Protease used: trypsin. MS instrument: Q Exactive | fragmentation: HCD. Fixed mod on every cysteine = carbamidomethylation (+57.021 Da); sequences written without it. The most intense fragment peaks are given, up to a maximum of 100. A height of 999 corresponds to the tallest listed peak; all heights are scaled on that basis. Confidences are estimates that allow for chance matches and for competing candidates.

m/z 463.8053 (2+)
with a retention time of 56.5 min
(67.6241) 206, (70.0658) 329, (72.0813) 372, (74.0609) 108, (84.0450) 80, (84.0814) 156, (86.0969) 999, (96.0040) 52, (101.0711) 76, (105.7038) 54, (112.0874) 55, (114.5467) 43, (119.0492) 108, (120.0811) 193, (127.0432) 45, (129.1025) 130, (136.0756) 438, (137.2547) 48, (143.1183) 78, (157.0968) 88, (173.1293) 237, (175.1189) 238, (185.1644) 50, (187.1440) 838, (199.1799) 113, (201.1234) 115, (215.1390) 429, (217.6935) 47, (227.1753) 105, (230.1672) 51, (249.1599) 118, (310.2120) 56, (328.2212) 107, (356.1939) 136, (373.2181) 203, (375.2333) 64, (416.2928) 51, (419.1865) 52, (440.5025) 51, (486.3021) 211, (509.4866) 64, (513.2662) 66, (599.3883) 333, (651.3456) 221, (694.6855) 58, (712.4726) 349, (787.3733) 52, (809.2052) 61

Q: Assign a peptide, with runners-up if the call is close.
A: TLILLPTR
How sure: 0.99

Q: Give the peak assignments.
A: 86.0969 (immonium L/I), 187.1440 (a2), 215.1390 (b2), 712.4726 (y6), 599.3883 (y5), 70.0658 (immonium P), 175.1189 (y1), 486.3021 (y4), 373.2181 (y3), 356.1939 (y3-NH3), 199.1799 (LI-CO internal), 74.0609 (a1), 328.2212 (b3), 227.1753 (LI internal), 310.2120 (b3-H2O), 112.0874 (immonium R-NH3)

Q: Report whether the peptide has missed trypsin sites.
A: Zero missed sites.

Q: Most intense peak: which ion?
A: The ion at m/z 86.0969 is immonium L/I, corresponding to the immonium ion of leucine or isoleucine.